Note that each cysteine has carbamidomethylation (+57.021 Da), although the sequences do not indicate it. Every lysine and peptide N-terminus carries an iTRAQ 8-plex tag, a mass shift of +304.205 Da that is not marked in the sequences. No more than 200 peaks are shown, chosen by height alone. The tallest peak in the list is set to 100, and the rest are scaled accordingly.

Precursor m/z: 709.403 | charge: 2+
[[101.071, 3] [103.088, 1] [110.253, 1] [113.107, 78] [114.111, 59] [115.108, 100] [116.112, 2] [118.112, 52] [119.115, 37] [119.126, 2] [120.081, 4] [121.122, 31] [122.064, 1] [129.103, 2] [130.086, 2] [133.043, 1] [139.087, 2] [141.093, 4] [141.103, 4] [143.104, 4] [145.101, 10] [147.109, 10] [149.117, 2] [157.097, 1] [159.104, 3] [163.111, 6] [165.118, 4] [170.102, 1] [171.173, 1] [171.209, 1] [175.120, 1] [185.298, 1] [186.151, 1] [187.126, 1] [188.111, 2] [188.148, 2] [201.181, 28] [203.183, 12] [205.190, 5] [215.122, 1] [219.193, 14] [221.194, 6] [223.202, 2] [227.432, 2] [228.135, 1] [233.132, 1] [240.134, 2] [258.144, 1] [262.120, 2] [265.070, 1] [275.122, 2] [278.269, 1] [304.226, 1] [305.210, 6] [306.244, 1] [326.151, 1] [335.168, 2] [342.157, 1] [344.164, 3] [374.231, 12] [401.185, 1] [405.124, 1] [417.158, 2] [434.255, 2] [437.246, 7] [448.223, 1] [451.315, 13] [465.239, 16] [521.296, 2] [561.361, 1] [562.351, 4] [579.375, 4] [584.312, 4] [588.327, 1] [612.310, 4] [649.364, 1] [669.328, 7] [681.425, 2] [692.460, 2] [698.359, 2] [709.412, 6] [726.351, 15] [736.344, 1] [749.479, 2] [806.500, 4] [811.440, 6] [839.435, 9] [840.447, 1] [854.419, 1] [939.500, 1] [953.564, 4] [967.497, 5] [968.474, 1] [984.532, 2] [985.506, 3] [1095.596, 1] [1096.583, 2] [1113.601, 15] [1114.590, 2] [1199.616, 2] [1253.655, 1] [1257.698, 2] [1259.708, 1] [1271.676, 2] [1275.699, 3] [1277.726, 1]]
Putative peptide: CFGGLQK
Probability correct: 99%
Close rivals: nothing close
Molecular formula: C49[13C]14H104N16[15N]2O16S
Intensity explained: 67%
Bond coverage: 6 of 6
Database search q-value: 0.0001
Order not fixed by the main ion series: none
Identified fragments:
451.315  y1
579.375  y2
692.460  y3
749.479  y4
806.500  y5
953.564  y6
465.239  b1
612.310  b2
669.328  b3
726.351  b4
839.435  b5
967.497  b6
561.361  y2-H2O
562.351  y2-NH3
437.246  a1
584.312  a2
698.359  a4
811.440  a5
939.500  a6
228.135  int(GGL)
101.071  imm. Q
133.043  imm. C(cam)
305.210  whole tag
113.107  reporter
114.111  reporter
115.108  reporter
116.112  reporter
118.112  reporter
119.115  reporter
121.122  reporter

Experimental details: This one is from Capra hircus. Recorded for this sample: strain: Anhui white goat; material: ovary; itraq mix: prepubertal and pubertal ovaries. Proteolysis: trypsin. Instrument for these spectra: Q Exactive HF.